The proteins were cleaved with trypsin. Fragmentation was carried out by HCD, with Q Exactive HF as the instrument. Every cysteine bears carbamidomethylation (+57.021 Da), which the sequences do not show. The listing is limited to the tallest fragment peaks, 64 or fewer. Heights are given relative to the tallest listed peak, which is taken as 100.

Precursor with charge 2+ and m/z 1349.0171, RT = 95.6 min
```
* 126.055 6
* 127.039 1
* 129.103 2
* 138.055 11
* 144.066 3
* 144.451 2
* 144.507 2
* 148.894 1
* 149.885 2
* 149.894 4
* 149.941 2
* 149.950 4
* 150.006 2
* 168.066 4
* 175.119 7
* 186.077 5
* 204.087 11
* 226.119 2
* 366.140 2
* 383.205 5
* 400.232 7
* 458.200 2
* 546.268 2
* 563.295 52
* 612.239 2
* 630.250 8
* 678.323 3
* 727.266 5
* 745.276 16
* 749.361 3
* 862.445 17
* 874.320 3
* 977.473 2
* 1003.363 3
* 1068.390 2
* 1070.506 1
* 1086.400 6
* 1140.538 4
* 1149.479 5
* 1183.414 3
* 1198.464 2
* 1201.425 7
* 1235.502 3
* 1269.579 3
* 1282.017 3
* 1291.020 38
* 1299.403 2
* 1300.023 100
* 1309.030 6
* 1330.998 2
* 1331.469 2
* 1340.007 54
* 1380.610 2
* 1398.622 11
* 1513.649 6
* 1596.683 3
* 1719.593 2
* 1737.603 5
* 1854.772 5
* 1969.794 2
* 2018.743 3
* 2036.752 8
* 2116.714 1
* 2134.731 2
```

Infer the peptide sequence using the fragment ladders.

The precursor, m/z 1349.0171 with charge state 2+, has neutral mass 2696.020 Da.

The y-ion series, read from the C-terminus, with a start of 19.018 (water plus a proton):
y1 175.119: +156.101 = R
y3 400.232: +225.113 = a gap consistent with P + Q
y4 563.295: +163.063 = Y
y5 678.323: +115.028 = D
y6 749.361: +71.038 = A
y7 862.445: +113.084 = L/I
y8 977.473: +115.028 = D
y9 1140.538: +163.065 = Y
y10 1269.579: +129.041 = E
y11 1398.622: +129.043 = E
y12 1513.649: +115.027 = D
The last y ion falls 1183.38 short of MH+, which corresponds to residues not identified by this step

The b series goes from the N-terminus, and its starting value is a proton (1.007):
b? 458.200: +457.193 = residues not identified by this step
b? 630.250: +172.050 = a gap consistent with D + G
b? 745.276: +115.026 = D
b? 874.320: +129.044 = E
b? 1003.363: +129.043 = E
b? 1299.403: +296.040 = residues not identified by this step
b? 2134.731: +835.328 = residues not identified by this step

Joining the ladders at b 1003.363 and y 1513.649: 181.02 = T(+79.97)

Together the steps give <gap 457.193><gap 172.050>DEET(ph)DEEYDLADY<gap 225.113>R, with each open stretch written as its mass. I and L are not distinguished.

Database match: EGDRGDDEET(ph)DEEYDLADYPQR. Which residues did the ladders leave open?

EGDR accounts for the 457.193 gap (calc. 457.192).
GD accounts for the 172.050 gap (calc. 172.048).
PQ accounts for the 225.113 gap (calc. 225.111).
The whole peptide comes to 2696.004 Da, against 2696.020 measured.

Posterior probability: 0.99
Annotation: 175.119 is y1; 226.119 is int PQ; 383.205 is y3-NH3; 400.232 is y3; 458.200 is b4; 546.268 is y4-NH3; 563.295 is y4; 612.239 is b6-H2O; 630.250 is b6; 678.323 is y5; 727.266 is b7-H2O; 745.276 is b7; 749.361 is y6; 862.445 is y7; 874.320 is b8; 977.473 is y8; 1003.363 is b9; 1086.400 is b10-H3PO4; 1140.538 is y9; 1149.479 is y19-H3PO4++; 1198.464 is y19++; 1201.425 is b11-H3PO4; 1235.502 is y21-H3PO4++; 1269.579 is y10; 1299.403 is b11; 1300.023 is p-H3PO4++; 1340.007 is p-H2O++; 1380.610 is y11-H2O; 1398.622 is y11; 1513.649 is y12; 1596.683 is y13-H3PO4; 1737.603 is b15-H3PO4; 1854.772 is y15-H3PO4; 1969.794 is y16-H3PO4; 2036.752 is b18-H3PO4; 2116.714 is b18-H2O; 2134.731 is b18